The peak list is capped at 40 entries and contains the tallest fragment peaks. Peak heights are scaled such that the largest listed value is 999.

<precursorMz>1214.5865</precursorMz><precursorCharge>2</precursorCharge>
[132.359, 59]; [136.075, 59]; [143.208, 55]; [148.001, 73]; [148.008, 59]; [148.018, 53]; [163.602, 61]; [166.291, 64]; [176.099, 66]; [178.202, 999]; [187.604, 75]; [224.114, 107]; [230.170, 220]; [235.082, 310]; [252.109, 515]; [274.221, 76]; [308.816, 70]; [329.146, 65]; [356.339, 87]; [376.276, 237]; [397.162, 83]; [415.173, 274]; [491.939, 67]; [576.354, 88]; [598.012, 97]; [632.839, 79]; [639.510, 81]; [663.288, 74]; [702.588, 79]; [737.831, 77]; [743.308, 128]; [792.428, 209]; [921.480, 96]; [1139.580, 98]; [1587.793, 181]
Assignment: NHYQAEVFSVNFAESEEAK(+229.16), 90%
Mods: a TMT 6/10/11-plex tag on K19; Formula: C105[13C]4H159N26[15N]O36; Monoisotopic mass: 2427.1546 Da; Precursor error: +1.6 ppm; Matched intensity: 50%; Precursor neutral mass: 2427.158 Da; Stretches of unproven order: N1-H2, Q4-E6, V7-N11, F12-A13, S15-E16, E17-A18
Annotation: 376.276: y1; 576.354: y3; 792.428: y5; 921.480: y6; 1139.580: y8; 252.109: b2; 415.173: b3; 743.308: b6; 235.082: b2-NH3; 397.162: b3-H2O; 224.114: a2; 329.146: internal-QAE; 136.075: imm(Y); 230.170: tag ion

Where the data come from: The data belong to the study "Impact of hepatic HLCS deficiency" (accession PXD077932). The material is from Mus musculus. Liver lysed in 8 M urea/TEAB, digested with LysC and trypsin, TMT 10-plex labelled, basic pH reverse-phase fractionation into 24 fractions, each run 2 h on Easy nLC 1200 with Orbitrap Fusion Lumos, HCD MS2. Sample details: run type: fraction series; material: liver; genotype: Hlcs floxed; time: 24 h fasted; tmt mix: eGFP-injected control and iCre-injected Hlcs liver knockout; fraction: 22. Digestion of the proteins employed trypsin. Tandem mass spectra were obtained on Orbitrap Fusion Lumos by means of HCD fragmentation.